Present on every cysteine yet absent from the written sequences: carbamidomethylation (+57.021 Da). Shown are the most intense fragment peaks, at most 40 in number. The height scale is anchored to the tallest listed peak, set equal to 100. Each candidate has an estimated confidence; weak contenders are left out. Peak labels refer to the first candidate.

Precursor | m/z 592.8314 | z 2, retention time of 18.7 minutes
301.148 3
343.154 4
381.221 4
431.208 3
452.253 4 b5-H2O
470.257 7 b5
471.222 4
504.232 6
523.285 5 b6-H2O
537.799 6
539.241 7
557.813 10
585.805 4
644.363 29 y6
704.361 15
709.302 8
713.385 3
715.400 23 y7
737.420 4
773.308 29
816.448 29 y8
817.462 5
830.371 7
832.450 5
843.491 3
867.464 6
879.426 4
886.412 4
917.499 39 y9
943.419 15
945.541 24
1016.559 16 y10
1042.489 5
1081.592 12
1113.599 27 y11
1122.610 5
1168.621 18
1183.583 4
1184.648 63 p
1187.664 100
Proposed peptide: APVTTAPATEVK
Certainty: 0.99
Close rivals: none close
Modifications: none; Elemental formula: C52H89N13O18; Share of listed intensity explained: 43%; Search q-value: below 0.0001; Source protein: Peptidoglycan glycosyltransferase (SAMN05444388_101487, A0A1M5GND1); Protein's organism: Flavobacterium johnsoniae; Precursor neutral mass: 1183.648 Da; Residues whose order the peaks leave open: P7-K12

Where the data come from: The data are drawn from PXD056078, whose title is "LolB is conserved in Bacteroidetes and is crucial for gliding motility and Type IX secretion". The sample comes from Flavobacterium johnsoniae. For digestion, trypsin was used. The measurements were made on timsTOF Pro.